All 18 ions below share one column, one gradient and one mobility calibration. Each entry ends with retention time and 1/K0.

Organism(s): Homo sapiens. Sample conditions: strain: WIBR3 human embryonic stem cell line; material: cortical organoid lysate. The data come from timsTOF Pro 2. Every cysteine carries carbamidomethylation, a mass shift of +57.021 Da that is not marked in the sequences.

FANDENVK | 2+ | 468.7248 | 8.5 min | 0.783
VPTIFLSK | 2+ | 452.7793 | 45.2 min | 0.765
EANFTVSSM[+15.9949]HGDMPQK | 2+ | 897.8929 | 22.6 min | 1.067
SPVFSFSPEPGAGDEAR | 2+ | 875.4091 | 52.0 min | 1.027
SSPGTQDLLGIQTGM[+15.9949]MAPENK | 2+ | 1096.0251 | 53.1 min | 1.170
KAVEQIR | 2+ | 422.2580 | 4.0 min | 0.763
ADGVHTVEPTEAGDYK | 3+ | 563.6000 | 22.7 min | 0.774
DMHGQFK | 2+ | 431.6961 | 4.8 min | 0.748
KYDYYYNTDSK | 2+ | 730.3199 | 18.5 min | 0.950
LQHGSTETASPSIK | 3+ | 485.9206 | 10.3 min | 0.768
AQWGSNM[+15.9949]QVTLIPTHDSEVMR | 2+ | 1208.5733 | 52.1 min | 1.205
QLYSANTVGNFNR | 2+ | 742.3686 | 36.5 min | 0.978
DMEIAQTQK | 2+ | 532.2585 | 16.4 min | 0.823
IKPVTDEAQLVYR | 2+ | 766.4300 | 38.5 min | 1.014
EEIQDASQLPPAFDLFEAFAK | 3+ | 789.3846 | 102.6 min | 0.885
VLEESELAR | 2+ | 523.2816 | 24.9 min | 0.833
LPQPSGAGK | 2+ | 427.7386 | 8.9 min | 0.726
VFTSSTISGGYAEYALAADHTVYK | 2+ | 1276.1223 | 60.1 min | 1.340